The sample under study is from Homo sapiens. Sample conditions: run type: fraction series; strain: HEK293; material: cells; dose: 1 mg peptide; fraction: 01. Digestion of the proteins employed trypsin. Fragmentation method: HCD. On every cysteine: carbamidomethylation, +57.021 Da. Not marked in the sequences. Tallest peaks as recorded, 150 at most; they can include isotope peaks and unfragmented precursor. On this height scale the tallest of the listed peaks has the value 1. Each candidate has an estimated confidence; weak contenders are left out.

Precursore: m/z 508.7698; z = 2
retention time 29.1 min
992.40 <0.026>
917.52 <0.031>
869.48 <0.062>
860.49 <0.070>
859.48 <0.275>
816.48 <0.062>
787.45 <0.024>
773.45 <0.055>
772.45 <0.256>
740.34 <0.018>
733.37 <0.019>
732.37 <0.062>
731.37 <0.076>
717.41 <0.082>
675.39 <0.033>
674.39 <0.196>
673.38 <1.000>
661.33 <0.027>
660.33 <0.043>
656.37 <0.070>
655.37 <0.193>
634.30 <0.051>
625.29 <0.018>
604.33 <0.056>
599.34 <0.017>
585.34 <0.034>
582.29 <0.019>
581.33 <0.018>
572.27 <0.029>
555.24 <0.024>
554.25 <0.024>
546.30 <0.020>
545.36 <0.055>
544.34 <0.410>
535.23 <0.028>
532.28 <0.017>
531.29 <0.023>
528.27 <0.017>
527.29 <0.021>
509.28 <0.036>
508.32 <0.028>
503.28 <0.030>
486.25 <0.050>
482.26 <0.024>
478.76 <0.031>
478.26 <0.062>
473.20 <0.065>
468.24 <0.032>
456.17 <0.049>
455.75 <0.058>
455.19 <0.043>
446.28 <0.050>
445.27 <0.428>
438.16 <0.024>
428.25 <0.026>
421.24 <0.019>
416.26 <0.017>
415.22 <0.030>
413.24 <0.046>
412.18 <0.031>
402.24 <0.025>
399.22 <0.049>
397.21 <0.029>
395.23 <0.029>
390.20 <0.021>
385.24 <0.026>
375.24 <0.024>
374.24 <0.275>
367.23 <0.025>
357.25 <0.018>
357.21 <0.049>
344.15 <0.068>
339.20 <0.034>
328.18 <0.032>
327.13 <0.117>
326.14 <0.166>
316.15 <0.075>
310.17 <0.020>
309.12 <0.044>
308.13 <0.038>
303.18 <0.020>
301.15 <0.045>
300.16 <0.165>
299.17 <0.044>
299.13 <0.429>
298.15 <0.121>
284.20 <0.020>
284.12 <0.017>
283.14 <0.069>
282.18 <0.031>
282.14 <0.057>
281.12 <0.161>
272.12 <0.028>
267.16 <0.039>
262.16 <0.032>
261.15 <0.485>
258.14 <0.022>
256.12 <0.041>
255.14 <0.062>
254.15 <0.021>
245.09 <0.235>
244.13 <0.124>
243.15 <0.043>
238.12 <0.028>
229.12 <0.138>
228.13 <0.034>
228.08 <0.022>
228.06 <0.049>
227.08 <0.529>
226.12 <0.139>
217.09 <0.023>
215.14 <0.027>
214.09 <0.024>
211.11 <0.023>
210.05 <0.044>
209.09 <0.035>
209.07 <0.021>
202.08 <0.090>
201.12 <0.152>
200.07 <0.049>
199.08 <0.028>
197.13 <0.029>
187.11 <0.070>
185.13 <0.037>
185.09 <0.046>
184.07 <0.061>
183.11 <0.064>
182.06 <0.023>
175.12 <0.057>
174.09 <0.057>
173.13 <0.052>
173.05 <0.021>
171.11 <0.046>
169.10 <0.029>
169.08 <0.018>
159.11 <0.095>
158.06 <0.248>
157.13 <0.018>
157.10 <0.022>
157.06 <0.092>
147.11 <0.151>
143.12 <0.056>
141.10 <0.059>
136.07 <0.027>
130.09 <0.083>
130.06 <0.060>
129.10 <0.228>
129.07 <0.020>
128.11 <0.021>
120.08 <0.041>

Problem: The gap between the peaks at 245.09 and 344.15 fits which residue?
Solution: The match is valine (V): gap 99.06, residue mass 99.07.

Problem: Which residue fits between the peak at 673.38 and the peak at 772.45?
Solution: The separation is 99.07, consistent with valine (V) at residue mass 99.07.

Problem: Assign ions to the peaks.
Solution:
y1+: 147.11
y2+: 261.15
y3+: 374.24
y4+: 445.27
y5+: 544.34
y6+: 673.38
y7+: 772.45
y8+: 859.48
b1+: 158.06
b2+: 245.09
b3+: 344.15
b4+: 473.20
b5+: 572.27
y1-H2O+: 129.10
y1-NH3+: 130.09
y2-H2O+: 243.15
y2-NH3+: 244.13
y3-NH3+: 357.21
y4-NH3+: 428.25
y6-H2O+: 655.37
y8-H2O++: 421.24
b2-H2O+: 227.08
b2-NH3+: 228.06
b3-H2O+: 326.14
b3-NH3+: 327.13
b4-H2O+: 455.19
b4-NH3+: 456.17
b5-H2O+: 554.25
b5-NH3+: 555.24
b6-H2O+: 625.29
a1+: 130.06
a2+: 217.09
VA-CO internal: 143.12
AL-CO internal: 157.13
SV-CO internal: 159.11
SV-H2O internal: 169.10
VA internal: 171.11
AL internal: 185.13
SV internal: 187.11
VE-CO internal: 201.12
VE-H2O internal: 211.11
LN internal: 228.13
VE internal: 229.12
EVA-H2O internal: 282.14
VAL internal: 284.20
ALN internal: 299.17
EVA internal: 300.16
VEV-H2O internal: 310.17
SVE internal: 316.15
VEV internal: 328.18
VEVA internal: 399.22
EVAL internal: 413.24
SVEV internal: 415.22
b2-H2O+ isotope: 228.08
y3+ isotope: 375.24
y4+ isotope: 446.28
y6-H2O+ isotope: 656.37
y6+ isotope: 674.39
y6+ 2nd isotope: 675.39
y7+ isotope: 773.45
y8+ isotope: 860.49

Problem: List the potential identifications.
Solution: [Carbamyl]-NSVEVALNK [confident]

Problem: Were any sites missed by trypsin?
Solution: It has none.

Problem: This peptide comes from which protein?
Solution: Tyrosine--tRNA ligase, cytoplasmic (YARS1, P54577), residues 311 to 319.